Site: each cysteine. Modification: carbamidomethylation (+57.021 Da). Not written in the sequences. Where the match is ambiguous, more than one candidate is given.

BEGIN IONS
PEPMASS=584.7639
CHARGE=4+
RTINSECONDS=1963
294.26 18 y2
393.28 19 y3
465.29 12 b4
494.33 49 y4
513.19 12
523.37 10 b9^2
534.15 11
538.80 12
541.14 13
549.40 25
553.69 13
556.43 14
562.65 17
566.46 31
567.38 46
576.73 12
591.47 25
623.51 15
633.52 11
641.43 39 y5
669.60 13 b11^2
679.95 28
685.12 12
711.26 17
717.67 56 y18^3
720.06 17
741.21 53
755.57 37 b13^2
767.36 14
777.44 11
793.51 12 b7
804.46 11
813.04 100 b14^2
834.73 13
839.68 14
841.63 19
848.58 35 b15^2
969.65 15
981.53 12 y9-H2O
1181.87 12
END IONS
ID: ADYDLSKHDEYGDDAFTVFK [0.99]
Modifications: none
Calculated monoisotopic mass: 2335.0281 Da
Precursor error: -0.7 ppm
Matched intensity: 45%
Bond coverage: 11 of 19
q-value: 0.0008
Precursor neutral mass: 2335.026 Da

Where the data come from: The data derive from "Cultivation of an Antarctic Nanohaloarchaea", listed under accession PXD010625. Experimental condition: run type: fraction series; organism: Candidatus Nanohaloarchaeum antarcticus with Halorubrum lacusprofundi (enrichment co-culture); material: cells (whole cell protein extract); extract: SDS-PAGE gel slice, in-gel trypsin digest; fraction: gel slice 175-315 kDa. Proteolysis: trypsin. Spectra from Orbitrap Fusion Lumos. Fragment m/z values are accurate only to about 0.5.